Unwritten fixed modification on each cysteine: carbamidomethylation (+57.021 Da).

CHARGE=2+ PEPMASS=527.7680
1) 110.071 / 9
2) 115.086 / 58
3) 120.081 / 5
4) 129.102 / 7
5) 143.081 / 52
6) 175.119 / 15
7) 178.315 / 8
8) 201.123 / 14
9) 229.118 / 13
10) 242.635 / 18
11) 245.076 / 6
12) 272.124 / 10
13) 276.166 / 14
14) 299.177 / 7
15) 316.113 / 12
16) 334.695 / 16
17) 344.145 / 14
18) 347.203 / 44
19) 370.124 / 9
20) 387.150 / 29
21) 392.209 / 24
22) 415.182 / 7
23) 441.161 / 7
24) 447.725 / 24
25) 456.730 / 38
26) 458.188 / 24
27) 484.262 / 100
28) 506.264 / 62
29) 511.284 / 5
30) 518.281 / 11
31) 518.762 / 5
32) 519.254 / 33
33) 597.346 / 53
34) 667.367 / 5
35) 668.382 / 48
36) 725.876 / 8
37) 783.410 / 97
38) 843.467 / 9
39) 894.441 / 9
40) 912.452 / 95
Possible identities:
#1 VEDINHATR - 65%
#2 VEDNIHATR - 30%
Interpreted peaks for the leading candidate:
immonium H: 110.071
y1: 175.119
a2: 201.123
b2: 229.118
y4(2+): 242.635
y2: 276.166
b3: 344.145
y3: 347.203
y4: 484.262
prec-H2O(2+): 518.762
prec-NH3(2+): 519.254

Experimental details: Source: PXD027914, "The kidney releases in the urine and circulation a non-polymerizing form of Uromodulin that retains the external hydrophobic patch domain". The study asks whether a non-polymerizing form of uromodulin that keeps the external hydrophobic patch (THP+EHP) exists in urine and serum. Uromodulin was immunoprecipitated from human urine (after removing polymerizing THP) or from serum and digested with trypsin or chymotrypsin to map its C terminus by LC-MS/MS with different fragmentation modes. Sample details: organism: Homo sapiens; method: Orbitrap Fusion Lumos, trypsin digest, EThcD. The protease used was trypsin. Fragment ions were generated by HCD.